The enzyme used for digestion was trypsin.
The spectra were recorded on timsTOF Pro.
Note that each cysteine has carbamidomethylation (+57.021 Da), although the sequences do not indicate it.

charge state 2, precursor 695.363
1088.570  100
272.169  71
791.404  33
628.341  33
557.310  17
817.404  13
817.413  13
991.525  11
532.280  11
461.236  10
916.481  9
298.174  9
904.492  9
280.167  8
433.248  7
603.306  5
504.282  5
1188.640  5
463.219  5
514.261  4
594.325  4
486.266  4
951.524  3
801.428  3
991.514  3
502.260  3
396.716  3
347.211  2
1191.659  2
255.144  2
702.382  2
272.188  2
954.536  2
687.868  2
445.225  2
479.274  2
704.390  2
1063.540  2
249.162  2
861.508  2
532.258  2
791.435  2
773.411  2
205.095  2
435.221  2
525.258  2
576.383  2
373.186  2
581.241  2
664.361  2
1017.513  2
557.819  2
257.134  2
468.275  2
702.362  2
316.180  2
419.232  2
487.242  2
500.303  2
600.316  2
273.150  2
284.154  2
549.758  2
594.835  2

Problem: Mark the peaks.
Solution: 1088.570 [y10] | 272.169 [y2] | 791.404 [y7] | 628.341 [y6] | 557.310 [y5] | 991.525 [y9] | 532.280 [int(PSLYA)] | 461.236 [int(PSLY)] | 298.174 [int(PSL)] | 904.492 [y8] | 280.167 [int(PSL-H2O)] | 594.325 [y11^2] | 486.266 [y4] | 255.144 [y2-NH3] | 435.221 [int(SLYA)]

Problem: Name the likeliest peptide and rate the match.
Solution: AMVPSLYAAVDPR
Match confidence: confident, 99%
Close rivals: none in contention

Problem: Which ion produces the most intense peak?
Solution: m/z 1088.570 represents y10, namely the last 10 residues (PSLYAAVDPR), charge 1+.

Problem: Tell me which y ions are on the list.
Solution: y2, y4, y5, y6, y7, y8, y9, y10 and y11.